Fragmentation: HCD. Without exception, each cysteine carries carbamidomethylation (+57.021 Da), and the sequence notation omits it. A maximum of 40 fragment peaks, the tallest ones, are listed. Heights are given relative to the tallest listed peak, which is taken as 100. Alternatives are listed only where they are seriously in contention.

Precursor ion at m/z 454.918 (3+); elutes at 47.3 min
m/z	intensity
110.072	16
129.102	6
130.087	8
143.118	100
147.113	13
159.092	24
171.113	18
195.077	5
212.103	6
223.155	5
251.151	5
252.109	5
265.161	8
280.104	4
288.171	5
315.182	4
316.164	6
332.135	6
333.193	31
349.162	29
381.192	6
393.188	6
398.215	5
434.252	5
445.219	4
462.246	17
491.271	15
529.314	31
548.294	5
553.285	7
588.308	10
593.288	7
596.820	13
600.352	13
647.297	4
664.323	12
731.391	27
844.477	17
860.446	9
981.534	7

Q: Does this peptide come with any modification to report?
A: No, none.

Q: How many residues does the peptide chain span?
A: Its length is 12 residues.

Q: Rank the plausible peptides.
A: {"GLPNHIMAPVWK": "99%"}

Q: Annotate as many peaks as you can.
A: [(147.113, "y1"), (333.193, "y2"), (529.314, "y4"), (265.161, "y4(2+)"), (600.352, "y5"), (731.391, "y6"), (844.477, "y7"), (981.534, "y8"), (491.271, "y8(2+)"), (548.294, "y9(2+)"), (596.820, "y10(2+)"), (398.215, "y10(3+)"), (171.113, "b2"), (129.102, "y1-18"), (130.087, "y1-17"), (315.182, "y2-18"), (316.164, "y2-17"), (588.308, "y10-17(2+)"), (143.118, "a2"), (212.103, "internal PN"), (223.155, "internal HI-28"), (251.151, "internal HI"), (252.109, "internal NH"), (349.162, "internal PNH"), (462.246, "internal LPNH"), (593.288, "internal PNHIM"), (664.323, "internal PNHIMA"), (110.072, "Imm-H"), (159.092, "Imm-W")]